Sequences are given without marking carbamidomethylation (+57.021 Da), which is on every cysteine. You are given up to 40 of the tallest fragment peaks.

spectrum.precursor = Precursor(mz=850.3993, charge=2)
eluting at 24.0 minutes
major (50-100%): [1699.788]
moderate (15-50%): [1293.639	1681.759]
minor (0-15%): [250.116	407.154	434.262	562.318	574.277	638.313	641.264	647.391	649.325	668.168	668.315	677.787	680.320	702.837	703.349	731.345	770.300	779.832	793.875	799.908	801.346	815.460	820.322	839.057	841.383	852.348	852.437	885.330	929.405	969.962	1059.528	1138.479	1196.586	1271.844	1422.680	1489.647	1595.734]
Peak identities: 434.262 is y4, 562.318 is y5, 815.460 is y8, 1059.528 is y10, 1196.586 is y11, 1293.639 is y12, 1422.680 is y13, 407.154 is b3, 641.264 is b5, 770.300 is b6, 885.330 is b7, 1138.479 is b10, 638.313 is y12-18^2, 702.837 is y13-18^2, 250.116 is a2, 1699.788 is precursor
Likeliest peptide: NYEPHEDPGVQSVTK (prob. 99%)
Molecular formula: C73H110N20O27
Calculated monoisotopic mass: 1698.7849 Da
Precursor error: -0.5 ppm
Precursor neutral mass: 1698.784 Da
Order not fixed by the main ion series: N1-Y2, P8-V10, S12-K15

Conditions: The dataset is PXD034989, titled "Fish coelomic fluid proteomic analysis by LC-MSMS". Digestion enzyme: trypsin. The data come from timsTOF Pro.